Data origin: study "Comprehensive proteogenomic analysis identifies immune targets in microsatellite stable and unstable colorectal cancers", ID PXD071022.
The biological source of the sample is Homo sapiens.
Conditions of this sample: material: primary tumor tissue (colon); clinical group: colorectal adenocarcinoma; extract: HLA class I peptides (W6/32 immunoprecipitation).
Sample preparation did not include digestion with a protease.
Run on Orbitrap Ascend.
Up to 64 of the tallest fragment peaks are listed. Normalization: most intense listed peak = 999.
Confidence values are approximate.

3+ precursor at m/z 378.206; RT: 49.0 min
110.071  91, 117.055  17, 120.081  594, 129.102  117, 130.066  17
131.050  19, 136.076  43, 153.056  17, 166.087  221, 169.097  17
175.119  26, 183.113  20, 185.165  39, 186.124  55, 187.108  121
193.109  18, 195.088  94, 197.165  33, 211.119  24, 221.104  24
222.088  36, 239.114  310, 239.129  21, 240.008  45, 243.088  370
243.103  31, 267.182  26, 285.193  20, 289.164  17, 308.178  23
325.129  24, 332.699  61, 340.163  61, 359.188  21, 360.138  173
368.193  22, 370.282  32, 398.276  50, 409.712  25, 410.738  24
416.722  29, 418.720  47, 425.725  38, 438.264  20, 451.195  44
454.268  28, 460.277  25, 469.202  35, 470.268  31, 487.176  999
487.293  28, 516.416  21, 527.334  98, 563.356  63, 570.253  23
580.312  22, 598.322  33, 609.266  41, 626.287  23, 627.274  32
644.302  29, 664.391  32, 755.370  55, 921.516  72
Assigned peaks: immonium H at 110.07; immonium F at 120.08; y1 at 166.09; a2 at 211.12; b2-H2O at 221.10; b2 at 239.11; internal GKV at 285.19; b3 at 340.16; internal GKVL at 398.28; b8-H2O++ at 418.72; b4-H2O at 451.20; b4 at 469.20; y5 at 563.36; b5 at 570.25; b6-H2O at 609.27; b6 at 627.27; b7 at 755.37
Best candidate: THTETGKVLF
Confidence in the match: very high, 99%
Mods: none
Backbone bonds with an ion: 7 of 9
Species: Homo sapiens
Neutral mass: 1131.596 Da